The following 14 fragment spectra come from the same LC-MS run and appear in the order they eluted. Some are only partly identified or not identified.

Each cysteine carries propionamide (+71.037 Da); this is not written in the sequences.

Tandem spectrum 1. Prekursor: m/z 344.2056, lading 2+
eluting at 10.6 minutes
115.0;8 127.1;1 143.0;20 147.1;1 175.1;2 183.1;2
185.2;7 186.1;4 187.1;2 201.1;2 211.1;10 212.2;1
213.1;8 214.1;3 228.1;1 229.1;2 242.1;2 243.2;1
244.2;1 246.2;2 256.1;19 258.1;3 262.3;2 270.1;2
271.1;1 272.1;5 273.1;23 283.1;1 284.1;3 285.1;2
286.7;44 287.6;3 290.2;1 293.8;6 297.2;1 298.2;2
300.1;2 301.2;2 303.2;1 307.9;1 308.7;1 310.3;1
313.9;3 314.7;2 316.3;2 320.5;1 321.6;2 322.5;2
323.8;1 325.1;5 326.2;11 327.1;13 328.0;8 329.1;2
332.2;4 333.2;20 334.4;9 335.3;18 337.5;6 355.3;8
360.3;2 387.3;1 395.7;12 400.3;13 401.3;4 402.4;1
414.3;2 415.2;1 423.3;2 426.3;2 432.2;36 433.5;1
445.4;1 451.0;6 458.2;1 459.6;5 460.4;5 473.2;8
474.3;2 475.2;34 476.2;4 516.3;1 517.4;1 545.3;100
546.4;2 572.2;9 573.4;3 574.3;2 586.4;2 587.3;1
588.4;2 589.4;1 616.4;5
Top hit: AALVADK (very high)
Precursor mass error: +0.5 ppm
Ions assigned:
mz,ion
115.0,a2
143.0,b2
256.1,b3
273.1,y5++
333.2,y3
335.3,prec-H2O++
355.3,b4
432.2,y4
545.3,y5
546.4,y5 13C
616.4,y6

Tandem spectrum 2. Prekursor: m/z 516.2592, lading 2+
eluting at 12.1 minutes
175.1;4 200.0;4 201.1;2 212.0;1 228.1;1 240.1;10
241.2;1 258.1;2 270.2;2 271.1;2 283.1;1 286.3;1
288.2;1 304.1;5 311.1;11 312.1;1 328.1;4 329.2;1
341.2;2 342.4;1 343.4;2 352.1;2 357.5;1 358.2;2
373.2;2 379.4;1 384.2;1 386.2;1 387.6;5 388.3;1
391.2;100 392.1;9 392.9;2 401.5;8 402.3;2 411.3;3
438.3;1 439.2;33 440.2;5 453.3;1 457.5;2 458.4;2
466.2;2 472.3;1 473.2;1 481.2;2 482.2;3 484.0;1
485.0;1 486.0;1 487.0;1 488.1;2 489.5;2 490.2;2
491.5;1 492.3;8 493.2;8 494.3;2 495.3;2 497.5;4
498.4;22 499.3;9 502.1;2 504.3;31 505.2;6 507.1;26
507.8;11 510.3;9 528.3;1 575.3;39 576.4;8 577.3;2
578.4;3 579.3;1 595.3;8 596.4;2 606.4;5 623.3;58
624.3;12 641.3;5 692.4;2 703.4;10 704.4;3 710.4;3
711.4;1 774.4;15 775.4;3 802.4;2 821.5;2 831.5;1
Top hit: EQAQAISER (very high)
Precursor mass error: -0.5 ppm
Ions assigned:
mz,ion
175.1,y1
240.1,b2-H2O
304.1,y2
311.1,b3-H2O
373.2,y3-H2O
391.2,y3
392.1,y3 13C
439.2,b4-H2O
504.3,y4
505.2,y4 13C
507.1,prec-H2O++
510.3,b5-H2O
575.3,y5
576.4,y5 13C
623.3,b6-H2O
641.3,b6
703.4,y6
704.4,y6 13C
710.4,b7-H2O
774.4,y7
775.4,y7 13C

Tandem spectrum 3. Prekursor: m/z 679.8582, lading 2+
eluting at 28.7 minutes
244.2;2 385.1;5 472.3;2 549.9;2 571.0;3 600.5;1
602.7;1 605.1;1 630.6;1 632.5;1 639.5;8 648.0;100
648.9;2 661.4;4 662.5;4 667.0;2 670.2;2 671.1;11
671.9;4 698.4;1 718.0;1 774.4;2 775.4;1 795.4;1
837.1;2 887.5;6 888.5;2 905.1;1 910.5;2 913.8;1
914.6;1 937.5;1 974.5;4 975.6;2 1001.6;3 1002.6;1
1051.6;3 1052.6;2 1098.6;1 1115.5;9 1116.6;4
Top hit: RLDM(ox)ELINNPK (very high)
Precursor mass error: -0.4 ppm
Ions assigned:
mz,ion
244.2,y2
385.1,b3
472.3,y4
661.4,b5
671.1,prec-H2O++
774.4,b6
775.4,b6 13C
887.5,b7
888.5,b7 13C
974.5,y8
975.6,y8 13C
1001.6,b8
1002.6,b8 13C
1115.5,b9
1116.6,b9 13C

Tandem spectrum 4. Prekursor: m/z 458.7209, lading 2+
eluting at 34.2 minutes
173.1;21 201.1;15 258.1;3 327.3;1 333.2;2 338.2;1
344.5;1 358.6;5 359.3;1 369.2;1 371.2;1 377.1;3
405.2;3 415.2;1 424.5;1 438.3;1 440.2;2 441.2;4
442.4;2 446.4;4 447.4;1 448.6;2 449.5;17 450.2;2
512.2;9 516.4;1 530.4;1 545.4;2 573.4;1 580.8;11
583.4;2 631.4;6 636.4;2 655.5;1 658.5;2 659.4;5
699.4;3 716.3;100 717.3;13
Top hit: SIGFCYR (very high)
Precursor mass error: -0.0 ppm
Ions assigned:
mz,ion
173.1,a2
201.1,b2
258.1,b3
358.6,y5++
405.2,b4
449.5,prec-H2O++
512.2,y3
659.4,y4
699.4,y5-NH3
716.3,y5
717.3,y5 13C

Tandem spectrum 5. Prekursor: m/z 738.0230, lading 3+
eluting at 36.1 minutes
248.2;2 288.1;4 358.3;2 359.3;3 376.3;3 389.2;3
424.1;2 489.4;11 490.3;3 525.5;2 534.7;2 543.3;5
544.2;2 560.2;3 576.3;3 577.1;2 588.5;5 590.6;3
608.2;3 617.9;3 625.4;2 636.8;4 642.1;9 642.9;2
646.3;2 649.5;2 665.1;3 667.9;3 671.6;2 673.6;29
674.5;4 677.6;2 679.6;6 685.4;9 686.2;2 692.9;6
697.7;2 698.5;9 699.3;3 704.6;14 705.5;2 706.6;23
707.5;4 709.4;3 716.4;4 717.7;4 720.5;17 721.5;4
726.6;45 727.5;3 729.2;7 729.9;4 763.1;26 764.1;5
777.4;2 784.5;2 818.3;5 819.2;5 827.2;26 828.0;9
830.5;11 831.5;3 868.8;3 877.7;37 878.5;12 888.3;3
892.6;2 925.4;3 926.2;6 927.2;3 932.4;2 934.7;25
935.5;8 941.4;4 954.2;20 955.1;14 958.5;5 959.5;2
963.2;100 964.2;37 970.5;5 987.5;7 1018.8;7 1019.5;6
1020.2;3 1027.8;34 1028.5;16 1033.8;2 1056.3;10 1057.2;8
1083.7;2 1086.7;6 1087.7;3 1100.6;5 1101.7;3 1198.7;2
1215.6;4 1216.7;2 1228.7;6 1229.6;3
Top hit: TGEGNTQIEMTSADKQGVFAK (very high)
Precursor mass error: -0.3 ppm
Ions assigned:
mz,ion
288.1,b3
560.2,b6
642.1,y12++
685.4,y19+++
704.6,y20+++
706.6,y13++
763.1,y14++
777.4,y7
827.2,y15++
877.7,y16++
892.6,y8
934.7,y17++
954.2,y18-H2O++
963.2,y18++
1027.8,y19++
1056.3,y20++

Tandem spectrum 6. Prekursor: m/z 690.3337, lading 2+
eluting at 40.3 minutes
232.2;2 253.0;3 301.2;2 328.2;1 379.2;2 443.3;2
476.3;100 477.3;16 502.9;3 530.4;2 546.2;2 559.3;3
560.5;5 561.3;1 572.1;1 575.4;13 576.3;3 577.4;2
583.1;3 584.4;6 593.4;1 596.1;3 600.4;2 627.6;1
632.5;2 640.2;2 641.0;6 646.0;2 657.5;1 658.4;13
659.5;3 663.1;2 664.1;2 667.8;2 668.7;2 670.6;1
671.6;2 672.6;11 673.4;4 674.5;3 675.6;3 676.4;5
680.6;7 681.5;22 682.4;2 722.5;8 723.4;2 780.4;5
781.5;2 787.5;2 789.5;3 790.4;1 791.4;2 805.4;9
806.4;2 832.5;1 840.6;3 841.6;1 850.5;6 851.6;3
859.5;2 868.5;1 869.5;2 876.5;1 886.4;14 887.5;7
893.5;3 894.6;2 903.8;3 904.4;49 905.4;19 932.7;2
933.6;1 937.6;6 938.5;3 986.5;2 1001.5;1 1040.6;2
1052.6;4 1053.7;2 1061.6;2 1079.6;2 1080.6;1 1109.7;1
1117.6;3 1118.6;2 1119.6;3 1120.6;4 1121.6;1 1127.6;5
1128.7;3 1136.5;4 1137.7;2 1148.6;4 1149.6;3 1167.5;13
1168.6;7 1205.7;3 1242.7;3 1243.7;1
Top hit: VLDDSQM(ox)VPFGR (very high)
Precursor mass error: -1.6 ppm
Ions assigned:
mz,ion
232.2,y2
443.3,b4
476.3,y4
477.3,y4 13C
575.4,y5
576.3,y5 13C
584.4,y10++
658.4,b6
659.5,b6 13C
681.5,prec-H2O++
722.5,y6
723.4,y6 13C
805.4,b7
806.4,b7 13C
850.5,y7
851.6,y7 13C
886.4,b8-H2O
904.4,b8
905.4,b8 13C
937.6,y8
938.5,y8 13C
1052.6,y9
1053.7,y9 13C
1120.6,a10
1148.6,b10
1167.5,y10
1168.6,y10 13C
1205.7,b11

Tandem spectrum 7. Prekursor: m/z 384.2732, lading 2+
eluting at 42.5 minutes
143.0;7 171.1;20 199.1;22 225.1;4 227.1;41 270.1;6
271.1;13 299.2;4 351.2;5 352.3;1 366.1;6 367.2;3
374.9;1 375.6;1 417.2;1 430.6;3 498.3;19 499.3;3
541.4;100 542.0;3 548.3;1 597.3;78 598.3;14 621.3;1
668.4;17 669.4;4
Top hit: LLPILAK (moderate)
Ions assigned:
mz,ion
199.1,a2
227.1,b2
271.1,y5++
541.4,y5

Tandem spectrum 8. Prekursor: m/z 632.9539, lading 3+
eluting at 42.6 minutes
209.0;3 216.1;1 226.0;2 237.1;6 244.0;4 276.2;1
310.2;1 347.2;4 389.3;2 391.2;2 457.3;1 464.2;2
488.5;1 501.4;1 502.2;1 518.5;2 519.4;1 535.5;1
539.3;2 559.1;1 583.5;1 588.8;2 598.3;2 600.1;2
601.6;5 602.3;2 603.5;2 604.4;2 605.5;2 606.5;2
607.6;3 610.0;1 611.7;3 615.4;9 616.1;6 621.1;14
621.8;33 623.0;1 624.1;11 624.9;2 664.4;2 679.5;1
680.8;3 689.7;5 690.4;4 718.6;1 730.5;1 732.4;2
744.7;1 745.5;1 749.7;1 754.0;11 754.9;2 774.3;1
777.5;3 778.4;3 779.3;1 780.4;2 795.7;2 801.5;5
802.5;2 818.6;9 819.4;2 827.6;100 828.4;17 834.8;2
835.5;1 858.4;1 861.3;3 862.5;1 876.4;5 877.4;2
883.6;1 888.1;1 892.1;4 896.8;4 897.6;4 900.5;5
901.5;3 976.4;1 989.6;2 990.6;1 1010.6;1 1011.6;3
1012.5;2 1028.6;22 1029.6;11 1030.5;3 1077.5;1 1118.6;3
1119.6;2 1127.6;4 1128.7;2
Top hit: NEFKPGM(ox)TDEQFFYK (very high)
Precursor mass error: -0.1 ppm
Ions assigned:
mz,ion
226.0,b2-H2O
244.0,b2
391.2,b3
616.1,b5
689.7,y11++
754.0,y12++
818.6,y13-H2O++
827.6,y13++
861.3,y6
862.5,y6 13C
892.1,y14++

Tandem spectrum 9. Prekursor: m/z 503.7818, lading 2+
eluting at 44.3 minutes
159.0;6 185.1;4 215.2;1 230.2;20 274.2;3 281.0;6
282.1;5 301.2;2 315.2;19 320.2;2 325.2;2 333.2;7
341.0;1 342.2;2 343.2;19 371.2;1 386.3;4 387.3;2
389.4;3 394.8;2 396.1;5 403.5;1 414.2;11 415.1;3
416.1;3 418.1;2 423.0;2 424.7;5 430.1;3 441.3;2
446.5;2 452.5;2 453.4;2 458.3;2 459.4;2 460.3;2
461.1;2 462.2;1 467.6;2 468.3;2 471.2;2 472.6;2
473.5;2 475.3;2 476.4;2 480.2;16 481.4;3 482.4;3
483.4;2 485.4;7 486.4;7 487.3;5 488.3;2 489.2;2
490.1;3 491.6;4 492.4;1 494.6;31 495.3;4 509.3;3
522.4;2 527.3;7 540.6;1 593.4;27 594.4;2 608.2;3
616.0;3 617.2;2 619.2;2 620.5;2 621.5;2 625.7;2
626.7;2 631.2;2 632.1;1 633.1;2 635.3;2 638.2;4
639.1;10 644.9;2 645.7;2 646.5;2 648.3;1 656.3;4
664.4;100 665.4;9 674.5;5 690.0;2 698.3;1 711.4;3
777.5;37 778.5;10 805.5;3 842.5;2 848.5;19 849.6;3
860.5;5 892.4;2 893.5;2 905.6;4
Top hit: TGAIALFGEK (very high)
Precursor mass error: -0.4 ppm
Ions assigned:
mz,ion
159.0,b2
230.2,b3
315.2,a4 or y3-H2O
333.2,y3
343.2,b4
386.3,a5
414.2,b5
415.1,b5 13C
480.2,y4
494.6,prec-H2O++
509.3,b6-H2O
527.3,b6
593.4,y5
594.4,y5 13C
664.4,y6
665.4,y6 13C
674.5,b7
777.5,y7
778.5,y7 13C
848.5,y8
849.6,y8 13C
860.5,b9
905.6,y9

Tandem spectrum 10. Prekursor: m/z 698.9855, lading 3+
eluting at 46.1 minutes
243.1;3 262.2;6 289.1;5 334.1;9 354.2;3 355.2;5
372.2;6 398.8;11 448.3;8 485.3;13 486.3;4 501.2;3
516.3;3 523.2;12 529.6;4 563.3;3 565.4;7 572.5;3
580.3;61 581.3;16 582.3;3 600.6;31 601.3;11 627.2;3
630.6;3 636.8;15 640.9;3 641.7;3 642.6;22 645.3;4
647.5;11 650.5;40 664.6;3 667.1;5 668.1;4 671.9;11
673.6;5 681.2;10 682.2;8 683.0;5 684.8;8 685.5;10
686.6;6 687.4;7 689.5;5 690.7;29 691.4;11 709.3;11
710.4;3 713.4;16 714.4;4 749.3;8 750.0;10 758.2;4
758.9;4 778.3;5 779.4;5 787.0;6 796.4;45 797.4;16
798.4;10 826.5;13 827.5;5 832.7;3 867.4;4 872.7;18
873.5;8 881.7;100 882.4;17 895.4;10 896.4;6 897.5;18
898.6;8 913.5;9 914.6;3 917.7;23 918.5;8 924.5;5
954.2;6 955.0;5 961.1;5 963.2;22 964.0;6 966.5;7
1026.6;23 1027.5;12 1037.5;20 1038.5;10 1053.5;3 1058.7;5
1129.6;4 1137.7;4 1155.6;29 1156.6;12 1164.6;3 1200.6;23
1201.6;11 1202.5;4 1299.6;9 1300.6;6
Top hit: AVYPGTGDYIYVSEGNM(ox)SR (very high)
Precursor mass error: -0.8 ppm
Ions assigned:
mz,ion
262.2,y2
334.1,b3
355.2,y6++
398.8,y7++
523.2,y4
580.3,y5
581.3,y5 13C
600.6,b11++
650.5,b12++
691.4,y6-H2O
709.3,y6
710.4,y6 13C
787.0,b15++
796.4,y7
797.4,y7 13C
881.7,y16++
895.4,y8
896.4,y8 13C
917.7,b17++
924.5,b9
963.2,y17++
1037.5,b10
1038.5,b10 13C
1200.6,b11
1201.6,b11 13C
1299.6,b12
1300.6,b12 13C

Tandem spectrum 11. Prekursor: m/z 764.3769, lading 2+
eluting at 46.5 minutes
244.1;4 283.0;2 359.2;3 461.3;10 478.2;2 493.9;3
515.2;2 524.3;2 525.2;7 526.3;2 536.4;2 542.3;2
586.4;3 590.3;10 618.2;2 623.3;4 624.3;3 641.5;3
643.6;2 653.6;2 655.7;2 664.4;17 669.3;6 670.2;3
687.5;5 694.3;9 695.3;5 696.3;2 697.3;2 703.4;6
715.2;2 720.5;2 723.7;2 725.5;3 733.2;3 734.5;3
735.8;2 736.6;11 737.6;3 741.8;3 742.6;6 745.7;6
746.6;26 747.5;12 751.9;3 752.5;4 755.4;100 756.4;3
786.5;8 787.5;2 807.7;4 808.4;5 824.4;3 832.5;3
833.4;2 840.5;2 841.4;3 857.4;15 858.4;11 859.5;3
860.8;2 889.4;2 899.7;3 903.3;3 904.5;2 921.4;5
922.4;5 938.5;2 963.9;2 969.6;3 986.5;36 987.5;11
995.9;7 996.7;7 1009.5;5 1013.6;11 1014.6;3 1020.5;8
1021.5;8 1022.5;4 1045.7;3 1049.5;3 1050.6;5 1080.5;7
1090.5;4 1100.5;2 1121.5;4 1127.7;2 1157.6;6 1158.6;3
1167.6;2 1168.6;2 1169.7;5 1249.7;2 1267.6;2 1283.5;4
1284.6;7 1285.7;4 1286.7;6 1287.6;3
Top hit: QLEGNPWLEAENK (very high)
Precursor mass error: +1.8 ppm
Ions assigned:
mz,ion
461.3,y4
524.3,b5-H2O
525.2,b5-NH3
526.3,b5-NH3 13C
542.3,b5
590.3,y5
703.4,y6
755.4,prec-H2O++
808.4,b7-NH3
889.4,y7
921.4,b8-NH3
938.5,b8
986.5,y8
987.5,y8 13C
1049.5,b9-H2O
1050.6,b9-NH3
1100.5,y9
1121.5,b10-NH3
1157.6,y10
1158.6,y10 13C
1249.7,b11-H2O
1267.6,b11
1286.7,y11
1287.6,y11 13C

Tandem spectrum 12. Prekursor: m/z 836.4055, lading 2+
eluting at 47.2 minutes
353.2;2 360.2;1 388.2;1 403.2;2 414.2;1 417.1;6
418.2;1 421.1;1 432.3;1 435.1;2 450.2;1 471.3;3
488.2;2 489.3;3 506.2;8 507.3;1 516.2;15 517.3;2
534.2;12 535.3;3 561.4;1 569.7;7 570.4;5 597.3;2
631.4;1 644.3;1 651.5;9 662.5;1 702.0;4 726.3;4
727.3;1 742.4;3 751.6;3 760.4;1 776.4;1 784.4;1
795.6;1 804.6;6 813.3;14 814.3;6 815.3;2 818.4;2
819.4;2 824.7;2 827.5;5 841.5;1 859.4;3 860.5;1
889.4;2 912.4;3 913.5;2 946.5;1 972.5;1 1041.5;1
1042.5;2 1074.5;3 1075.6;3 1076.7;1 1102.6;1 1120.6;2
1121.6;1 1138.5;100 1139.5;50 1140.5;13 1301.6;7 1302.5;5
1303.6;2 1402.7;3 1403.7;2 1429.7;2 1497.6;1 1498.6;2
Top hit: LGVTYPEVSEM(ox)QFR (very high)
Precursor mass error: -0.6 ppm
Ions assigned:
mz,ion
506.2,a5
516.2,b5-H2O
534.2,b5
535.3,b5 13C
569.7,y9++
597.3,y4
651.5,y10++
726.3,y5
727.3,y5 13C
742.4,b7-H2O
813.3,y6
814.3,y6 13C
827.5,prec-H2O++
859.4,b8
860.5,b8 13C
912.4,y7
913.5,y7 13C
1075.6,b10
1076.7,b10 13C
1138.5,y9
1139.5,y9 13C
1301.6,y10
1302.5,y10 13C
1402.7,y11
1403.7,y11 13C

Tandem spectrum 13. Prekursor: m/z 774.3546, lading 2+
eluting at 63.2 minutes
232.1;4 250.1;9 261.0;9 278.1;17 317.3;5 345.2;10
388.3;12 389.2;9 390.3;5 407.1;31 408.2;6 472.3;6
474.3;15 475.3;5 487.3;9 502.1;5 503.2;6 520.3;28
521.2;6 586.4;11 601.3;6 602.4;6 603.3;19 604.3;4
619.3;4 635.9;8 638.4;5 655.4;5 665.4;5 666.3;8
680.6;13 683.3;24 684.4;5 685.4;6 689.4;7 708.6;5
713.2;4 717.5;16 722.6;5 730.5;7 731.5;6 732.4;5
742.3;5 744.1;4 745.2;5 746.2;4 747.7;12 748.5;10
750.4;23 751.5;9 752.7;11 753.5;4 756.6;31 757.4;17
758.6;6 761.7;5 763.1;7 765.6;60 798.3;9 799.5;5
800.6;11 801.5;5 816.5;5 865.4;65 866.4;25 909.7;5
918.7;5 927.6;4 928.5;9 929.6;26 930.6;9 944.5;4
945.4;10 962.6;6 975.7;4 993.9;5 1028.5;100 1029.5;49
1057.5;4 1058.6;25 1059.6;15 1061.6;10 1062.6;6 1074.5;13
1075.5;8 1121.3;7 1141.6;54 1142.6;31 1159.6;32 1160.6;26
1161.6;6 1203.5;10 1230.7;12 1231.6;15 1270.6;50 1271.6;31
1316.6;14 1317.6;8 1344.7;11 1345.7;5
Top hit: NYELYDFEELGR (very high)
Precursor mass error: +0.4 ppm
Ions assigned:
mz,ion
232.1,y2
250.1,a2
261.0,b2-NH3
278.1,b2
345.2,y3
407.1,b3
408.2,b3 13C
474.3,y4
475.3,y4 13C
503.2,b4-NH3
520.3,b4
521.2,b4 13C
603.3,y5
604.3,y5 13C
635.9,y10++
655.4,a5
665.4,b5-H2O
666.3,b5-NH3
683.3,b5
684.4,b5 13C
717.5,y11++
750.4,y6
751.5,y6 13C
765.6,prec-H2O++
798.3,b6
799.5,b6 13C
865.4,y7
866.4,y7 13C
928.5,b7-NH3
945.4,b7
1028.5,y8
1029.5,y8 13C
1057.5,b8-NH3
1074.5,b8
1075.5,b8 13C
1141.6,y9
1142.6,y9 13C
1203.5,b9
1270.6,y10
1271.6,y10 13C
1316.6,b10
1317.6,b10 13C

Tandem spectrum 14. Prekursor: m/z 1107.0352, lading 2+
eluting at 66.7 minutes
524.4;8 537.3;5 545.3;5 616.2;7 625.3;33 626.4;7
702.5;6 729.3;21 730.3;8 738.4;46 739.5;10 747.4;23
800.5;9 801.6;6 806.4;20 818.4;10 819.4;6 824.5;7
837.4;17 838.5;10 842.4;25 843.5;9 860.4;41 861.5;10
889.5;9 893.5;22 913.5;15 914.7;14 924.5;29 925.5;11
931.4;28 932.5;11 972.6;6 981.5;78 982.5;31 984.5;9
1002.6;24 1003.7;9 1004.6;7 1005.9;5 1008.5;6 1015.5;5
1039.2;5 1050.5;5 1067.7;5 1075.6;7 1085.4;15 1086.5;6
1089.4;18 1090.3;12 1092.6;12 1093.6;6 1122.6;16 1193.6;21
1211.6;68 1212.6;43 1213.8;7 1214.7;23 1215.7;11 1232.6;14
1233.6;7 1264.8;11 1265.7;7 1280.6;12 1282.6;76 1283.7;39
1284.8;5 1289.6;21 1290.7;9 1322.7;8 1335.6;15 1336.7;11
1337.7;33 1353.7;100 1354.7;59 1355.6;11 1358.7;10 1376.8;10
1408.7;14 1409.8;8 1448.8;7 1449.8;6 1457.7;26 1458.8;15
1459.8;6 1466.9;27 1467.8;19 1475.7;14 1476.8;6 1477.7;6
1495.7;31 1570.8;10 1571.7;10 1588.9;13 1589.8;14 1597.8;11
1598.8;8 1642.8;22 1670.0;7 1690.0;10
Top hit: ALSGSEAMIAATEGSVITDDFK (very high)
Precursor mass error: -0.5 ppm
Ions assigned:
mz,ion
524.4,y4
545.3,b6
616.2,b7
625.3,y5
626.4,y5 13C
729.3,b8-H2O
738.4,y6
739.5,y6 13C
747.4,b8
837.4,y7
838.5,y7 13C
842.4,b9-H2O
843.5,b9-H2O 13C
860.4,b9
861.5,b9 13C
913.5,b10-H2O
924.5,y8
925.5,y8 13C
931.4,b10
932.5,b10 13C
981.5,y9
982.5,y9 13C
984.5,b11-H2O
1002.6,b11
1003.7,b11 13C
1075.6,a12
1092.6,y10-H2O
1193.6,y11-H2O
1211.6,y11
1212.6,y11 13C
1232.6,b13
1233.6,b13 13C
1282.6,y12
1283.7,y12 13C
1289.6,b14
1290.7,b14 13C
1335.6,y13-H2O
1353.7,y13
1354.7,y13 13C
1358.7,b15-H2O
1376.8,b15
1448.8,y14-H2O
1457.7,b16-H2O
1458.8,b16-H2O 13C
1466.9,y14
1467.8,y14 13C
1475.7,b16
1476.8,b16 13C
1570.8,b17-H2O
1571.7,b17-H2O 13C
1588.9,b17
1589.8,b17 13C
1597.8,y15
1598.8,y15 13C
1690.0,b18

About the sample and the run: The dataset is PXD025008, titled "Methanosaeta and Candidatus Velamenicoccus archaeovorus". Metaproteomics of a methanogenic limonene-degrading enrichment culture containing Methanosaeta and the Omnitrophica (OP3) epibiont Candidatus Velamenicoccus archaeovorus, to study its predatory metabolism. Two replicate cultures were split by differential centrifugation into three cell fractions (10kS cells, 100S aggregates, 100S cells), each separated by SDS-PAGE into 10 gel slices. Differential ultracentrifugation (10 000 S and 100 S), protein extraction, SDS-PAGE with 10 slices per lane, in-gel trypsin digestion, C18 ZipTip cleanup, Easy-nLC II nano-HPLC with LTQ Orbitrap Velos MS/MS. Proteins were cut into peptides with trypsin. Data were collected with CID fragmentation on LTQ Orbitrap Velos. The fragment scans are low resolution (about ±0.5 m/z).